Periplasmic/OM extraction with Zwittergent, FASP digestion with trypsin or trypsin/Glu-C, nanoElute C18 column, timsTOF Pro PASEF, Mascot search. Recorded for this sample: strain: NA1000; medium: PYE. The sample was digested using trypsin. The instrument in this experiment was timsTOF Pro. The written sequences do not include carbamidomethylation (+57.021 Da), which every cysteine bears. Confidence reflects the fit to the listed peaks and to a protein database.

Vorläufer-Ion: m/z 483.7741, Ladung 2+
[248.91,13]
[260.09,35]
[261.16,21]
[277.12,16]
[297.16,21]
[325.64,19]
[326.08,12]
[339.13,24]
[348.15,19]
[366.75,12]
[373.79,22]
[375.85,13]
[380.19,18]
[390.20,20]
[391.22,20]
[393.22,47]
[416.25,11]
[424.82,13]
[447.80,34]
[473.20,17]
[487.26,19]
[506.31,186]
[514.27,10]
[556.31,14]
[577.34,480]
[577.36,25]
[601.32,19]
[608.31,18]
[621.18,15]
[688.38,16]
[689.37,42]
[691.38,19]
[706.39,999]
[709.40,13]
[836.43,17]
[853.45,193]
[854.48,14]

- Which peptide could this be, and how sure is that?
  LFEALFAR (0.99)

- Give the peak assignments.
  393.22 y3; 506.31 y4; 577.34 y5; 706.39 y6; 853.45 y7; 261.16 b2; 390.20 b3; 688.38 y6-H2O; 836.43 y7-NH3; 556.31 b5-H2O; 277.12 int. FE

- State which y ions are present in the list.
  y3, y4, y5, y6 and y7.

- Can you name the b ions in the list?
  b2 and b3.

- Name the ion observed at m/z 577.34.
  m/z 577.34, ion y5, the last 5 residues (ALFAR), charge 1+.

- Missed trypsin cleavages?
  Zero.